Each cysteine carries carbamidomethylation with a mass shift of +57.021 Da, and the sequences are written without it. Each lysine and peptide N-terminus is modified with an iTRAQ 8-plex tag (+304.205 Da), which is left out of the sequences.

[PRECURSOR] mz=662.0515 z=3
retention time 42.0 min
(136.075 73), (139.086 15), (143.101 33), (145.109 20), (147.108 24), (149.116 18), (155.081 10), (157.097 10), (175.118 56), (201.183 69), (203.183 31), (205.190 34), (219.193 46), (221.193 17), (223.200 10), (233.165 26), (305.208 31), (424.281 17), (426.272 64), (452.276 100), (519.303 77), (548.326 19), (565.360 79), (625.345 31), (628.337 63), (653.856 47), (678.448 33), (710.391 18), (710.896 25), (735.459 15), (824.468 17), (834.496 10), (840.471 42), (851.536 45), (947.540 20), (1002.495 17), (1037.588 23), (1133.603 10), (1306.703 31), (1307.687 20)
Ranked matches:
1) FLIGPDGEPFKR (prob. 99%)
Formula: C79[13C]14H146N22[15N]2O23
Mass error: -3.8 ppm
Backbone bonds with an ion: 7 of 11
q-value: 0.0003
Observed mass: 1983.133 Da
Order not shown by the fragments: P5-D6, G7-E8, P9-K11
Assigned peaks:
b1	452.276
b2	565.360
y6++	519.303
y4++	426.272
y1	175.118
y9++	653.856
y4	851.536
b3	678.448
y8++	625.345
cleaved tag	305.208
y9	1306.703
y10++ isotope	710.896
y6	1037.588
b6	947.540
y10++	710.391
a1	424.281
b4	735.459
b8	1133.603
internal GP	155.081
y4-NH3	834.496

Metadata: The enzyme used for digestion was trypsin. Acquisition instrument: Q Exactive.